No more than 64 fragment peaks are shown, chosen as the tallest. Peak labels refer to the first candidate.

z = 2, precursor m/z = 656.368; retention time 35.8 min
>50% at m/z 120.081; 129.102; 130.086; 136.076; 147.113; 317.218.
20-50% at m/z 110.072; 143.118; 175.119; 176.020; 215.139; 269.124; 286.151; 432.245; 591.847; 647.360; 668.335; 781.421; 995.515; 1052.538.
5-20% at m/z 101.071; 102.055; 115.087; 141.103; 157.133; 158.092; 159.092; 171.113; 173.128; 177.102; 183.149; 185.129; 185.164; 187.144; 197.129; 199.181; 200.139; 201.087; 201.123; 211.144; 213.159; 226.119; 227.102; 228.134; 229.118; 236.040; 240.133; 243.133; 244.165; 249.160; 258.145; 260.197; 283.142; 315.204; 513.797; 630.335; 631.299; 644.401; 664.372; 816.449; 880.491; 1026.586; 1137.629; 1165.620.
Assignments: 129.10 [y1-H2O], 147.11 [y1], 317.22 [y3], 130.09 [y1-NH3], 995.52 [b9], 1052.54 [b10], 269.12 [b2-NH3], 668.34 [b6], 286.15 [b2], 143.12 [internal IG-CO], 647.36 [p-H2O++], 781.42 [b7], 591.85 [y11++], 432.25 [y4], 1026.59 [y10], 185.16 [internal LV-CO], 102.06 [a1], 1165.62 [b11], 201.12 [internal DL-CO], 1137.63 [a11], 183.15 [internal PI-CO], 260.20 [y2], 880.49 [b8], 211.14 [internal PI], 644.40 [y6], 213.16 [internal LV], 171.11 [internal IG], 229.12 [internal DL], 816.45 [y8], 513.80 [y10++]
Sequences that fit:
1. ERPIGDLVDGLK (firm)
Chemical formula: C57H98N16O19 | Calculated mass: 1310.7194 Da | Bonds covered: 9 of 11 | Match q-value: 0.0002 | Residues the ladder does not order: P3-I4, G5-D6

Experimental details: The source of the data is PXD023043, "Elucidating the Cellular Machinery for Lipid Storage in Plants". organism=Nicotiana benthamiana. Sample details: material: leaf GFP affinity capture eluate; extract: GFP-Trap pull-down, in-gel trypsin digest. Proteins were proteolysed with trypsin. Measured on Q Exactive.